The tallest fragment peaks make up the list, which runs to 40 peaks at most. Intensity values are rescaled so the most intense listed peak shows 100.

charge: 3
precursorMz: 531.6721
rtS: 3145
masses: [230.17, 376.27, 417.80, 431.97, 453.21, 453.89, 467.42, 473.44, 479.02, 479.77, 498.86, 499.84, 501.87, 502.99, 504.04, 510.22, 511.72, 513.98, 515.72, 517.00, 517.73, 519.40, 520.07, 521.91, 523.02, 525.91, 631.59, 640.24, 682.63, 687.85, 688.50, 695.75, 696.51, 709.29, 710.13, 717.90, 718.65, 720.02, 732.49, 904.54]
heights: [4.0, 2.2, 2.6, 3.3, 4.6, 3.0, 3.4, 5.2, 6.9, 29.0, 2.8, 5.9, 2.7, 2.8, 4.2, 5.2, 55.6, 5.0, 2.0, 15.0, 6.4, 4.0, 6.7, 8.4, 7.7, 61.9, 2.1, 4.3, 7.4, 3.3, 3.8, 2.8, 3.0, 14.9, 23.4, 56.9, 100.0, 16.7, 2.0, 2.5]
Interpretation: [TMT6plex]-K[TMT6plex]TSSAAGK[TMT6plex]R, probability 99%
Explained intensity: 21%
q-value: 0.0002
Protein match: H1.3 linker histone, cluster member (H4f3, M0R7B4)
Protein positions: 26-34
Organism: Rattus norvegicus
Observed mass: 1591.994 Da
Matched peaks: 525.91 is prec-H2O 3+, 710.13 is b8 2+, 453.21 is y7 2+, 504.04 is y8 2+, 688.50 is b2, 467.42 is b5 2+, 431.97 is b4 2+, 502.99 is b6 2+

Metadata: Taxon: Rattus norvegicus. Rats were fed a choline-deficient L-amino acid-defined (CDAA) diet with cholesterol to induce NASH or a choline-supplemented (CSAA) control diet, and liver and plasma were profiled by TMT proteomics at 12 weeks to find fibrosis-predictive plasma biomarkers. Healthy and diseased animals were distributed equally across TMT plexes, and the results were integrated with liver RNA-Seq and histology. Experimental condition: strain: Han Wistar (RjHan:WI); time: 12 weeks on diet; diet: CDAA and CSAA animals mixed in one TMT plex. The enzyme used for digestion was trypsin. Which instrument and fragmentation? Orbitrap Fusion Lumos and CID. Expect fragment mass errors of up to 0.5 m/z.